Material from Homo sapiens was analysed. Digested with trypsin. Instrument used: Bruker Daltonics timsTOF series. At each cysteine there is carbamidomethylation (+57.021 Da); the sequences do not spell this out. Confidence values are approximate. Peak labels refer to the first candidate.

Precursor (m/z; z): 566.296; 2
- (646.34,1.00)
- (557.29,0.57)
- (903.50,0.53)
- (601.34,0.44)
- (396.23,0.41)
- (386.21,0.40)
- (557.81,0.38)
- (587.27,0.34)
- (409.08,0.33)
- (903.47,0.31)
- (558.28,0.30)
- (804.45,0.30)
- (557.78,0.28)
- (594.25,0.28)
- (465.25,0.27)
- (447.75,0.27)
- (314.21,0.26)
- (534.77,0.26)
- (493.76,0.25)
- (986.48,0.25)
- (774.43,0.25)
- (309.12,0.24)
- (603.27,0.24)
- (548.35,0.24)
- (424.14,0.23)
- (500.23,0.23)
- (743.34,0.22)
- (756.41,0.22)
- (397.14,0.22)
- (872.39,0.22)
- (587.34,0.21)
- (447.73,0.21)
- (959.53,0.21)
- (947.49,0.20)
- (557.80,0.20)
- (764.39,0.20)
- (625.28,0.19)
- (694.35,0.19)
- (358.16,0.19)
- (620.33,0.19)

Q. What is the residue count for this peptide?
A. Residue count: 9.

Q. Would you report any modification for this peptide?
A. No, there is none to report.

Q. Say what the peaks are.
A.
* 646.34 = y5
* 774.43 = y6
* 903.47 = y7
* 358.16 = b3
* 872.39 = b7
* 756.41 = y6-18
* 557.29 = parent-18^2
* 557.78 = parent-17^2
* 500.23 = int(QEEL)
* 558.28 = parent-17^2 iso1

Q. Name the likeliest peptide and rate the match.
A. DLEKQEELK, 95%

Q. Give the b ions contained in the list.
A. b3 and b7.

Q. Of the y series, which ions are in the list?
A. y5, y6 and y7.

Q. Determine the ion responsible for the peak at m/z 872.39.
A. That's b7 at m/z 872.39, in other words the first 7 residues (DLEKQEE), charge 1+.